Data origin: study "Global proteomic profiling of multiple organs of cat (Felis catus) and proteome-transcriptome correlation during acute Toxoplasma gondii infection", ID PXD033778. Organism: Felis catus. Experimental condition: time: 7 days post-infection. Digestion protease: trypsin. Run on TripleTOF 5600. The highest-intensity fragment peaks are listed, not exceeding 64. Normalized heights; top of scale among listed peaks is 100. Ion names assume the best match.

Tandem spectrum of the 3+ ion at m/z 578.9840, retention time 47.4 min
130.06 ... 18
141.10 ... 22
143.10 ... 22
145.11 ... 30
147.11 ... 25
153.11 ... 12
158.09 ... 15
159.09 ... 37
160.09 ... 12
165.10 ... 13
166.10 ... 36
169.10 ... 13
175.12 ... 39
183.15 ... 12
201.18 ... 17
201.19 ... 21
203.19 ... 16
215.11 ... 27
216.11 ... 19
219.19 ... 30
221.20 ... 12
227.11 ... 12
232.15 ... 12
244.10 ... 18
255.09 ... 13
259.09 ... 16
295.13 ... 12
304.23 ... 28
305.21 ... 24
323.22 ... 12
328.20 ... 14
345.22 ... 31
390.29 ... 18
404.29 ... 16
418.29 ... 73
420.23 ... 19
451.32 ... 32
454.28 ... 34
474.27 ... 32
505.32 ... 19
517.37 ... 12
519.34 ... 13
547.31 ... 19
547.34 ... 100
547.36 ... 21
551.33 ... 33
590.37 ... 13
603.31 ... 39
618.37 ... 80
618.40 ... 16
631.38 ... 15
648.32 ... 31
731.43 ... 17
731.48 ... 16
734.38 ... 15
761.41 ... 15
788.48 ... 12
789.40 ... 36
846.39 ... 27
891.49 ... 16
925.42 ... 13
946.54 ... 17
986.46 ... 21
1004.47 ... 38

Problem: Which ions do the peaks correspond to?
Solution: 547.34: b2, 618.37: b3, 418.29: b1, 603.31: y5, 175.12: y1, 1004.47: y9, 159.09: imm. W, 789.40: y6, 474.27: y4, 345.22: y3, 215.11: y2-NH3, 305.21: intact tag, 986.46: y9-H2O, 390.29: a1, 946.54: b7, 328.20: y3-NH3, 590.37: a3, 519.34: a2, 788.48: b5

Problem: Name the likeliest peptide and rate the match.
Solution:
1. [iTRAQ8plex]-LEALGTGWEELGR [firm]

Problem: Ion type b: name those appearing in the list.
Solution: b1, b2, b3, b5 and b7.

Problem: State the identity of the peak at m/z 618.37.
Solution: Peak at m/z 618.37, assigned b3: the first 3 residues (LEA), charge 1+.

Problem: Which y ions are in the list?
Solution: y1, y3, y4, y5, y6 and y9.